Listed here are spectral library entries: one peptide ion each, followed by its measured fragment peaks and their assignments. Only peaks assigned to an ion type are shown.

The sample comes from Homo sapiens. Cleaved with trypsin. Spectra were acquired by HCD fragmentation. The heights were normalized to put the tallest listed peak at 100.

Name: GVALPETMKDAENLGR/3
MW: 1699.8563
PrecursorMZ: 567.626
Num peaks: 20
129.103 100 a2
143.118 10 VA-28 internal
157.098 43 b2
171.113 8 VA internal
175.119 15 y1
199.108 14 PE-28 internal
227.103 19 PE internal
228.135 39 b3
328.151 17 PET internal
345.225 6 y3
459.270 7 y4
588.312 5 y5
632.306 6 y11^2+
659.349 17 y6
671.826 7 y12-18^2+
680.832 41 y12^2+
774.371 26 y7
902.472 19 y8
1033.510 10 y9
1134.562 13 y10
Probability correct: 99%

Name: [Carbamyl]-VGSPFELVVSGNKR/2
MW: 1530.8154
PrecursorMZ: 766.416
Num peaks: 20
115.087 35 a1
120.081 16 immonium F
143.082 56 b1
175.119 46 y1
200.103 49 b2
217.134 47 PF-28 internal
245.129 42 PF internal
259.141 16 a3
269.125 12 b3-18
287.135 16 b3
374.171 73 PFE internal
474.277 17 y4
487.254 50 PFEL internal
561.309 42 y5
660.382 100 y6
759.444 81 y7
872.532 73 y8
1001.566 38 y9
1148.627 15 y10
1245.698 76 y11
Probability correct: 99%

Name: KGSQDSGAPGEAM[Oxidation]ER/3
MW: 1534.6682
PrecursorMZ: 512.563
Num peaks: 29
127.086 4 PG-28 internal
155.081 10 PG internal
175.119 7 y1
256.129 3 b3-17
284.124 11 PGE internal
293.134 4 b6-18^2+
304.162 3 y2
331.123 2 SQD internal
371.180 22 y7-64^2+
387.197 3 y3-64
394.173 7 y7-18^2+
401.214 4 b4
403.179 100 y7^2+
451.196 4 y3
458.233 11 y4-64
506.561 1 precursor-18^3+
516.243 8 b5
522.234 19 y4
587.279 9 y5-64
642.286 7 b7-18
644.299 36 y6-64
651.274 14 y5
660.295 35 b7
690.287 3 y6-18
708.299 48 y6
713.320 11 b8-18
731.332 58 b8
741.352 29 y7-64
805.351 28 y7
Probability correct: 99%

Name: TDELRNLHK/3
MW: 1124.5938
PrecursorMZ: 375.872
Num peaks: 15
110.071 36 immonium H
129.102 17 y1-18
130.086 13 y1-17
147.113 23 y1
189.087 14 a2
199.072 5 b2-18
217.082 12 b2
266.160 3 y2-18
284.172 11 y2
369.866 5 precursor-18^3+
390.745 14 y6^2+
446.262 12 y7-18^2+
455.266 33 y7^2+
503.775 25 y8-18^2+
512.780 100 y8^2+
Probability correct: 99%